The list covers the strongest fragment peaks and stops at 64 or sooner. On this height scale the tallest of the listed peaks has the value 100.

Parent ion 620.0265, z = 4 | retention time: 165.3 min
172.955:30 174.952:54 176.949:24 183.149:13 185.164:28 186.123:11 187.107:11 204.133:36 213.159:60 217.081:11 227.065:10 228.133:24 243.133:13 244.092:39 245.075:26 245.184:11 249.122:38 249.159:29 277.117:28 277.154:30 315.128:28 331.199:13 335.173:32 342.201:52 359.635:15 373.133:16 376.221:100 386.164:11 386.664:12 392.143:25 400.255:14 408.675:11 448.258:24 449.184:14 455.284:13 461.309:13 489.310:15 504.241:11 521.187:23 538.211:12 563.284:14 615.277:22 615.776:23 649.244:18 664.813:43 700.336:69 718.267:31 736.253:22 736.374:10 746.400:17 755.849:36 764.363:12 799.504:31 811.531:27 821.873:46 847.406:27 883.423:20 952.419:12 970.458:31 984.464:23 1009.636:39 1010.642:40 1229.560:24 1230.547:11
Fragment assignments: y2 +GK = 204.133 | y3 +M = 335.173 | y4 +I = 448.258 | y5 +D = 563.284 | y6 +H = 700.336 | y7 +F = 847.406 | y8 +H = 984.464 | y10 +NM = 1229.560 | y10^2+ = 615.277 | y11^2+ +V = 664.813 | y13^2+ +QA = 764.363 | y14^2+ +D = 821.873 | b2 +FE = 277.117 | b3 +D = 392.143 | b4 +E = 521.187 | b5 +Q = 649.244 | y2-H2O = 186.123 | y2-NH3 = 187.107 | y13-NH3^2+ = 755.849 | b6-H2O = 718.267 | a2 = 249.122 | precursor-NH3^4+ = 615.776 | internal-DQA = 315.128 | internal-DEQ = 373.133
Ranked matches:
* FEDEQSVDQAVNMHFHDIMGK (99%)
Molecular formula: C106H157N29O36S2
Intensity explained: 41%

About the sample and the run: Organism(s): Homo sapiens. Recorded for this sample: strain: K562; treatment: none (nuclear proteome); extract: nuclear extract, FASP digest; method: label-free, UPS2 spike-in. Fragmentation used: HCD.